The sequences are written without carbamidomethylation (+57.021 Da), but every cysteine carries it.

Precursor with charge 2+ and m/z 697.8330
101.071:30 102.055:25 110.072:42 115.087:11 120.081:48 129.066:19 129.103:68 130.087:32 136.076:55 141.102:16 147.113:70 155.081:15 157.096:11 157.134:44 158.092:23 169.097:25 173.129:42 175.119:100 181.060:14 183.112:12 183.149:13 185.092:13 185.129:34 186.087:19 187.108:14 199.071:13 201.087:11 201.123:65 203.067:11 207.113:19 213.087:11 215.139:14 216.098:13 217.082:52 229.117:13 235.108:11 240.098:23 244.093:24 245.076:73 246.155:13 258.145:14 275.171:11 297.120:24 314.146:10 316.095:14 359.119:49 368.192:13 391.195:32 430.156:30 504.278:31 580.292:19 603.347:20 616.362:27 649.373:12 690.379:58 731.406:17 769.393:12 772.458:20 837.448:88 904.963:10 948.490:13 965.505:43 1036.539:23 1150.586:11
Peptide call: DENAQFSVITDR
Est. probability: 99%
Close rivals: nothing close
Modified residues: none
Monoisotopic mass: 1393.6474 Da
Mass error: +2.9 ppm
Explained intensity: 42%
Source protein: Alpha-mannosidase (aman-1, Q20829)
Organism: Caenorhabditis elegans
Neutral mass: 1393.651 Da
Residues the ladder does not order: D1-E2, T10-D11
Peak assignments:
101.071  Q immonium
102.055  E immonium
120.081  F immonium
158.092  y1-NH3
175.119  y1
217.082  a2
245.076  b2
314.146  int NAQ
359.119  b3
391.195  y3
430.156  b4
504.278  y4
603.347  y5
690.379  y6
837.448  y7
965.505  y8
1036.539  y9
1150.586  y10

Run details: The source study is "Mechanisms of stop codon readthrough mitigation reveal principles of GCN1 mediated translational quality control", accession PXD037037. Species in the dataset: Caenorhabditis elegans and Homo sapiens. Digestion of the proteins employed trypsin. These are HCD spectra acquired on Q Exactive HF.